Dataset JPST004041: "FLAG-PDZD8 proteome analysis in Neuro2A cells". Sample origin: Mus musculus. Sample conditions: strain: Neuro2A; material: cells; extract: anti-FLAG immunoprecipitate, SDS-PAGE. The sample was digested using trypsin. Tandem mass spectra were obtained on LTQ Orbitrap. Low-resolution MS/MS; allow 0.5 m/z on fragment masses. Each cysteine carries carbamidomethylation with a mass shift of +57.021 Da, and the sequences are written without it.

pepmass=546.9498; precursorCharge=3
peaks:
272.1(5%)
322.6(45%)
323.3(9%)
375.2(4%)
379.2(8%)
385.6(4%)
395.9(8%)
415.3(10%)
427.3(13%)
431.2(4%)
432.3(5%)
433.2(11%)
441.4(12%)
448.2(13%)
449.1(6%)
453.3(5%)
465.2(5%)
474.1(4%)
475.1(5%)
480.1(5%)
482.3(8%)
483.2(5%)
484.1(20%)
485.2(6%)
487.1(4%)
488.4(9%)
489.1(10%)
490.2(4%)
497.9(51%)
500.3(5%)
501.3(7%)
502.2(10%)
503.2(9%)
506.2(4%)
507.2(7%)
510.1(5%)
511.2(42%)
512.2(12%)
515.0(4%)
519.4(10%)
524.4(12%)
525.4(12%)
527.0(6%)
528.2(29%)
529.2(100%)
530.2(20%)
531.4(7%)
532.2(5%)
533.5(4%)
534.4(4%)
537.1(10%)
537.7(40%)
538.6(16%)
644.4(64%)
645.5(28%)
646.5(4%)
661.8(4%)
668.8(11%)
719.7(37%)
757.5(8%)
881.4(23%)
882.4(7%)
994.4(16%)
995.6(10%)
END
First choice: VTSSGVLLLDNYSDR
How sure: 0.55
Could also be: AEDTEHVVIPVCLR picked at isotope +1 - 0.20
Another sequence also explains some of the peaks.
Measured neutral mass: 1637.828 Da
Marked peaks (top candidate):
644.4 → b7
497.9 → y8(2+)
322.6 → b7(2+)
719.7 → y13(2+)
645.5 → b7 M+1
757.5 → b8
379.2 → b8(2+)
531.4 → b6
432.3 → b5
272.1 → y2-H2O
375.2 → b4